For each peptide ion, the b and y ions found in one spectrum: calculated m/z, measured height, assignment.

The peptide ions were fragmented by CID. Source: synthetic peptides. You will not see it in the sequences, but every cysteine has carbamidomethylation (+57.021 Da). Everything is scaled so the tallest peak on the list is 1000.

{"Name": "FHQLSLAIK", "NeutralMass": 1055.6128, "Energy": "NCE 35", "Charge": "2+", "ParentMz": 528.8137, "msms": [[147.113, 1, "y1"], [260.197, 28, "y2"], [266.179, 8, "y5++"], [285.135, 736, "b2"], [331.234, 30, "y3"], [363.700, 1, "b6++"], [386.750, 3, "y7++"], [399.219, 8, "b7++"], [413.193, 179, "b3"], [444.318, 22, "y4"], [455.279, 528, "y8++"], [455.761, 528, "b8++"], [526.277, 1, "b4"], [531.350, 15, "y5"], [613.309, 14, "b5"], [644.434, 291, "y6"], [726.393, 20, "b6"], [772.493, 1000, "y7"], [797.430, 103, "b7"], [909.552, 9, "y8"], [910.515, 116, "b8"]]}

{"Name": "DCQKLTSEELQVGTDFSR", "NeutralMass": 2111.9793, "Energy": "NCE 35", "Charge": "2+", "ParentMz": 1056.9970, "msms": [[404.123, 75, "b3"], [409.219, 291, "y3"], [524.246, 100, "y4"], [532.218, 85, "b4"], [546.237, 4, "b9++"], [576.288, 6, "y10++"], [625.294, 105, "y5"], [645.302, 287, "b5"], [682.315, 911, "y6"], [684.326, 33, "y12++"], [716.343, 6, "b12++"], [746.350, 174, "b6"], [781.384, 566, "y7"], [791.391, 8, "y14++"], [795.377, 4, "b14++"], [833.382, 53, "b7"], [852.891, 8, "b15++"], [855.439, 263, "y15++"], [909.442, 402, "y8"], [926.425, 32, "b16++"], [962.425, 125, "b8"], [969.941, 14, "b17++"], [999.483, 554, "y17++"], [1022.527, 390, "y9"], [1091.467, 91, "b9"], [1151.569, 385, "y10"], [1204.551, 136, "b10"], [1280.612, 245, "y11"], [1332.610, 216, "b11"], [1367.644, 633, "y12"], [1431.678, 386, "b12"], [1468.691, 1000, "y13"], [1488.700, 39, "b13"], [1581.776, 532, "y14"], [1589.748, 51, "b14"], [1704.775, 199, "b15"], [1709.870, 61, "y15"], [1837.929, 7, "y16"], [1851.843, 23, "b16"], [1938.875, 24, "b17"]]}

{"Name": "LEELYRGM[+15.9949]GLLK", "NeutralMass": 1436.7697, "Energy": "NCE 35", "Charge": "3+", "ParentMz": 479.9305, "msms": [[147.113, 2, "y1"], [187.144, 1, "y3++"], [243.134, 102, "b2"], [260.197, 2, "y2"], [289.173, 1, "y5++"], [372.177, 17, "b3"], [373.281, 3, "y3"], [395.734, 13, "y7++"], [402.716, 11, "b6++"], [430.302, 2, "y4"], [431.227, 1, "b7++"], [485.261, 1, "b4"], [504.745, 1, "b8++"], [533.807, 59, "y9++"], [577.338, 1, "y5"], [589.797, 34, "b10++"], [598.329, 1000, "y10++"], [634.359, 8, "y6"], [646.339, 2, "b11++"], [648.324, 1, "b5"], [662.850, 136, "y11++"], [790.460, 9, "y7"], [804.425, 1, "b6"], [861.446, 1, "b7"], [953.524, 1, "y8"], [1065.503, 1, "b9"], [1178.587, 1, "b10"]]}

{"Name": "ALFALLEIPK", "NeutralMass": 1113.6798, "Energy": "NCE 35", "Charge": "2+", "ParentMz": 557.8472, "msms": [[185.128, 146, "b2"], [244.166, 579, "y2"], [300.192, 10, "y5++"], [332.197, 216, "b3"], [356.734, 9, "y6++"], [357.250, 547, "y3"], [392.252, 12, "y7++"], [403.234, 359, "b4"], [465.787, 744, "y8++"], [486.292, 542, "y4"], [516.318, 564, "b5"], [522.329, 64, "y9++"], [599.376, 751, "y5"], [629.402, 439, "b6"], [712.460, 542, "y6"], [758.445, 634, "b7"], [783.497, 421, "y7"], [871.529, 1000, "b8"], [930.566, 772, "y8"], [968.582, 79, "b9"], [1043.650, 5, "y9"]]}

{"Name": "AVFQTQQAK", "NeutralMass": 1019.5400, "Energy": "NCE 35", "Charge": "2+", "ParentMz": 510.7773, "msms": [[147.113, 12, "y1"], [171.113, 53, "b2"], [218.150, 27, "y2"], [288.161, 1, "y5++"], [318.181, 45, "b3"], [346.208, 47, "y3"], [425.725, 1000, "y7++"], [446.240, 79, "b4"], [474.267, 99, "y4"], [475.259, 59, "y8++"], [547.287, 49, "b5"], [575.315, 185, "y5"], [675.346, 36, "b6"], [703.373, 139, "y6"], [803.405, 34, "b7"], [850.442, 233, "y7"], [874.442, 76, "b8"], [949.510, 1, "y8"]]}

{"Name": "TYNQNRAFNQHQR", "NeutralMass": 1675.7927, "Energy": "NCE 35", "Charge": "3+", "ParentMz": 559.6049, "msms": [[175.119, 165, "y1"], [265.118, 425, "b2"], [303.178, 172, "y2"], [341.673, 137, "y5++"], [379.161, 45, "b3"], [389.186, 26, "b6++"], [415.207, 165, "y6++"], [424.704, 100, "b7++"], [440.236, 343, "y3"], [450.725, 98, "y7++"], [498.238, 71, "b8++"], [507.220, 107, "b4"], [528.776, 321, "y8++"], [555.260, 60, "b9++"], [568.295, 191, "y4"], [585.797, 496, "y9++"], [621.263, 46, "b5"], [649.827, 1000, "y10++"], [682.338, 420, "y5"], [687.819, 392, "b11++"], [751.848, 150, "b12++"], [777.364, 49, "b6"], [788.380, 498, "y12++"], [829.406, 133, "y6"], [848.401, 101, "b7"], [900.443, 37, "y7"], [995.469, 72, "b8"], [1109.512, 21, "b9"], [1237.571, 41, "b10"]]}

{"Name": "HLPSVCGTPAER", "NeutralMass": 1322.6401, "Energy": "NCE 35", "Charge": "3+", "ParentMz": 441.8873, "msms": [[175.119, 33, "y1"], [188.103, 1, "y3++"], [218.121, 20, "b4++"], [236.629, 276, "y4++"], [251.150, 470, "b2"], [267.655, 118, "b5++"], [287.153, 44, "y5++"], [304.162, 19, "y2"], [315.664, 46, "y6++"], [347.671, 505, "b6++"], [375.199, 57, "y3"], [376.181, 64, "b7++"], [395.679, 429, "y7++"], [426.705, 979, "b8++"], [445.213, 3, "y8++"], [472.251, 1000, "y4"], [475.232, 7, "b9++"], [510.750, 6, "b10++"], [534.303, 604, "b5"], [537.256, 9, "y10++"], [573.299, 55, "y5"], [575.271, 27, "b11++"], [593.798, 110, "y11++"], [630.321, 348, "y6"], [694.334, 112, "b6"], [751.356, 43, "b7"], [790.351, 47, "y7"], [852.403, 94, "b8"]]}

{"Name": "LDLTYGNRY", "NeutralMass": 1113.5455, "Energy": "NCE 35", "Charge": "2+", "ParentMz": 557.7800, "msms": [[182.081, 120, "y1"], [229.118, 151, "b2"], [336.659, 15, "y5++"], [338.182, 37, "y2"], [342.202, 176, "b3"], [387.182, 8, "y6++"], [443.250, 575, "b4"], [443.725, 575, "y7++"], [452.225, 119, "y3"], [467.243, 342, "b8++"], [501.238, 42, "y8++"], [509.247, 974, "y4"], [606.313, 266, "b5"], [663.335, 30, "b6"], [672.310, 1000, "y5"], [773.358, 611, "y6"], [777.378, 20, "b7"], [886.442, 334, "y7"], [933.479, 162, "b8"], [1001.469, 51, "y8"]]}

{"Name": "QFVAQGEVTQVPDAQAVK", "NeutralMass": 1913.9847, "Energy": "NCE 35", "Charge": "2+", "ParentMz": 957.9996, "msms": [[276.134, 5, "b2"], [317.218, 16, "y3"], [375.203, 41, "b3"], [445.277, 18, "y4"], [446.240, 25, "b4"], [478.264, 2, "y9++"], [516.314, 80, "y5"], [574.298, 33, "b5"], [578.322, 1, "y11++"], [631.320, 19, "b6"], [631.341, 19, "y6"], [671.354, 9, "y13++"], [728.394, 1000, "y7"], [735.383, 20, "y14++"], [760.362, 37, "b7"], [770.902, 26, "y15++"], [820.436, 17, "y16++"], [827.462, 375, "y8"], [859.431, 99, "b8"], [955.521, 1, "y9"], [960.479, 5, "b9"], [1056.568, 335, "y10"], [1088.537, 141, "b10"], [1155.637, 148, "y11"], [1187.605, 351, "b11"], [1284.658, 53, "b12"], [1284.679, 53, "y12"], [1341.701, 193, "y13"], [1399.685, 14, "b13"], [1469.759, 44, "y14"], [1470.722, 46, "b14"], [1540.797, 72, "y15"], [1598.781, 21, "b15"], [1639.865, 13, "y16"], [1669.818, 9, "b16"], [1768.886, 15, "b17"], [1786.933, 1, "y17"]]}

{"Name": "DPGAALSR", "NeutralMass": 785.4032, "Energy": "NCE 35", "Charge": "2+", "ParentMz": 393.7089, "msms": [[175.119, 32, "y1"], [213.087, 179, "b2"], [223.640, 5, "y4++"], [259.158, 2, "y5++"], [262.151, 168, "y2"], [270.108, 214, "b3"], [287.669, 28, "y6++"], [336.195, 417, "y7++"], [341.146, 594, "b4"], [375.235, 379, "y3"], [412.183, 230, "b5"], [446.272, 1000, "y4"], [517.309, 188, "y5"], [525.267, 109, "b6"], [574.331, 505, "y6"], [612.299, 27, "b7"], [671.383, 3, "y7"]]}

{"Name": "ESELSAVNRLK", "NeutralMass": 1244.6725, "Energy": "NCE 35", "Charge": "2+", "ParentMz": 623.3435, "msms": [[217.082, 36, "b2"], [260.197, 43, "y2"], [315.208, 3, "y5++"], [346.124, 152, "b3"], [350.727, 20, "y6++"], [394.243, 71, "y7++"], [416.298, 70, "y3"], [450.785, 285, "y8++"], [459.209, 36, "b4"], [493.749, 45, "b9++"], [515.306, 201, "y9++"], [530.341, 455, "y4"], [546.241, 23, "b5"], [550.291, 45, "b10++"], [558.822, 437, "y10++"], [617.278, 2, "b6"], [629.409, 280, "y5"], [700.446, 476, "y6"], [716.346, 29, "b7"], [787.478, 1000, "y7"], [830.389, 6, "b8"], [900.562, 233, "y8"], [986.490, 115, "b9"], [1029.605, 44, "y9"], [1099.574, 204, "b10"], [1116.637, 11, "y10"]]}